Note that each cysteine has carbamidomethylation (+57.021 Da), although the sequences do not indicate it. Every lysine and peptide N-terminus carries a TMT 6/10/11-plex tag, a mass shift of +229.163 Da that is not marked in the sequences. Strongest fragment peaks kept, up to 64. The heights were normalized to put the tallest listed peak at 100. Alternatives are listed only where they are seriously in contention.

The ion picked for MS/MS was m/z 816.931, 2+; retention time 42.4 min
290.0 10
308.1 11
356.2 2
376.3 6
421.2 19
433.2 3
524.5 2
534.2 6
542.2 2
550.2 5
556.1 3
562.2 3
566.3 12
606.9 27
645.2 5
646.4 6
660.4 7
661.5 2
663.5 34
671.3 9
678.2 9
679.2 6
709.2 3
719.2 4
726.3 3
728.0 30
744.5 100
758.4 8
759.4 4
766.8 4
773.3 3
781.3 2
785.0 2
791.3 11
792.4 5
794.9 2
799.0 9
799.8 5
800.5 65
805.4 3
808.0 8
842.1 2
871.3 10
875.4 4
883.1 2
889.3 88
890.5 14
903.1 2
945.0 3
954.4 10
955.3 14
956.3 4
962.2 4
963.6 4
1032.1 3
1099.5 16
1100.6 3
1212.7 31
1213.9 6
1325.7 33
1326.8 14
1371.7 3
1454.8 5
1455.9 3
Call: VAAAESMPLLLEC
Probability: 0.99
Not ruled out: none
PTMs: only the fixed ones
Theoretical neutral mass: 1631.8466 Da
Bonds covered: 8 of 12
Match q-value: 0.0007
Observed mass: 1631.847 Da
Order not shown by the fragments: V1-A4, P8-L9
Explained peaks:
308.1  y(2)
421.2  y(3)
534.2  y(4)
744.5  y(6)
875.4  y(7)
542.2  b(4)
671.3  b(5)
758.4  b(6)
889.3  b(7)
1099.5  b(9)
1212.7  b(10)
1325.7  b(11)
1454.8  b(12)
290.0  y(2)-18
726.3  y(6)-18
524.5  b(4)-18
871.3  b(7)-18
808.0  parent-18^2
759.4  b(6)+i
890.5  b(7)+i
1100.6  b(9)+i
1213.9  b(10)+i
1326.8  b(11)+i
1455.9  b(12)+i

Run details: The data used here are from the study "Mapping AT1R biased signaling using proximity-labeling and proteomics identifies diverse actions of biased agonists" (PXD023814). The sample analysed here came from Homo sapiens. Sample conditions: material: cells (streptavidin-enriched proximity-labeled proteins); genotype: doxycycline-inducible AT1R-APEX overexpression; extract: biotin-streptavidin enrichment; method: TMT multiplexed labeling, Orbitrap. Enzyme: trypsin. The method of fragmentation was CID. Fragment m/z values are accurate only to about 0.5.